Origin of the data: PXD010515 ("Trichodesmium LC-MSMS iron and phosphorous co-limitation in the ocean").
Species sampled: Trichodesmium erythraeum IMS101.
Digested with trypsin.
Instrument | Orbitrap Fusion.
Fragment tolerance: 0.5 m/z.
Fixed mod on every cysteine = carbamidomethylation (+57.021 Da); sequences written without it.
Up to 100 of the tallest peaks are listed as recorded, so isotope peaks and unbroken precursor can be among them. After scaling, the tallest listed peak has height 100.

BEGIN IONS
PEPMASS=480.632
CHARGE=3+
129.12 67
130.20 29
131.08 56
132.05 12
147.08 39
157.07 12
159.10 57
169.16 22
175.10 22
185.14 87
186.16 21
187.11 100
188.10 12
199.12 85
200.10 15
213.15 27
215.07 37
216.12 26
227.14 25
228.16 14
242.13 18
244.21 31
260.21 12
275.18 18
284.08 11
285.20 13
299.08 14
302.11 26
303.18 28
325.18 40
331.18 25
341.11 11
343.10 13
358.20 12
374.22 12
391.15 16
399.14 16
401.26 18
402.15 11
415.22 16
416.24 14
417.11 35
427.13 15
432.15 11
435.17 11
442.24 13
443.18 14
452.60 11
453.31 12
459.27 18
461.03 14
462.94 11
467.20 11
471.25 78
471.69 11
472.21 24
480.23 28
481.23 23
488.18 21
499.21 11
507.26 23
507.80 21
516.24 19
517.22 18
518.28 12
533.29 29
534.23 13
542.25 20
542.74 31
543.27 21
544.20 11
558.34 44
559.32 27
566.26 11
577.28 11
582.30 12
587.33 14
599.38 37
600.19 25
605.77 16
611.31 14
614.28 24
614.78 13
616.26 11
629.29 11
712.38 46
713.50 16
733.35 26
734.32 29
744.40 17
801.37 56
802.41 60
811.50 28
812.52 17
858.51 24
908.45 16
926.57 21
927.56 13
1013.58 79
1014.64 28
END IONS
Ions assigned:
147.08,y1
275.18,y2
374.22,y3
471.25,y4
599.38,y5
712.38,y6
811.50,y7
926.57,y8
1013.58,y9
507.26,y9++
614.28,y11++
213.15,b2
427.13,b4
629.29,b6
129.12,y1-H2O
453.31,y4-H2O
582.30,y5-NH3
185.14,a2
713.50,y6 isotope
812.52,y7 isotope
927.56,y8 isotope
1014.64,y9 isotope
Matches:
* LVDVSDVIKPVKK | firm, 99%
Modifications: none; Share of listed intensity explained: 29%; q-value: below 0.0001; Protein's organism: Trichodesmium erythraeum; Residues the ladder does not order: L1-V2, D3-V4